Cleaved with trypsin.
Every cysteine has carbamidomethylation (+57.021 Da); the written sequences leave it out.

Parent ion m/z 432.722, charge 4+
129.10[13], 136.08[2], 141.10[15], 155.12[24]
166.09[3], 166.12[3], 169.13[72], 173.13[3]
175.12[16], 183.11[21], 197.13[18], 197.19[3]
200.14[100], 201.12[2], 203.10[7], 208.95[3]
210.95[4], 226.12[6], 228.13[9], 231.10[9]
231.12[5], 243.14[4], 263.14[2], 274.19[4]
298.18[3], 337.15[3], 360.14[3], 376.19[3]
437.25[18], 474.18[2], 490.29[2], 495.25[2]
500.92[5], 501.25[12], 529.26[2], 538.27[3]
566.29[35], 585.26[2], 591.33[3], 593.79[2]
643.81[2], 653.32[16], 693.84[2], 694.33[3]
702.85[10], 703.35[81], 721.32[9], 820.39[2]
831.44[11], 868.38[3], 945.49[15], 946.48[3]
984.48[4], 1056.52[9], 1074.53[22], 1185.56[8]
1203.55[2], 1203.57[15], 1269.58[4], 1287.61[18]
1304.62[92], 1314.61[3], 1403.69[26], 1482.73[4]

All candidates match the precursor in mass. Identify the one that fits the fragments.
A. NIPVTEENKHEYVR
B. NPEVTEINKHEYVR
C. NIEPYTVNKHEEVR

Candidate A, NIPVTEENKHEYVR. How many b and y ions does each candidate match? 13 for A, 7 for B and 4 for C.

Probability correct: 99%
Explained peaks: {"136.08": "imm. Y", "169.13": "internal PV-CO", "173.13": "internal VT-CO", "175.12": "y1", "183.11": "internal VT-H2O", "197.13": "internal PV", "200.14": "a2", "201.12": "internal VT", "203.10": "internal TE-CO", "228.13": "b2", "231.10": "internal TE", "243.14": "internal NK", "263.14": "internal YV", "274.19": "y2", "298.18": "internal PVT", "360.14": "internal TEE", "437.25": "y3", "474.18": "internal TEEN", "500.92": "y12³⁺", "566.29": "y4", "643.81": "y10-H2O²⁺", "693.84": "y11-NH3²⁺", "703.35": "y5", "831.44": "y6", "945.49": "y7", "1056.52": "y8-H2O", "1074.53": "y8", "1185.56": "y9-H2O", "1203.57": "y9", "1287.61": "y10-NH3", "1304.62": "y10", "1403.69": "y11", "1482.73": "y12-H2O"}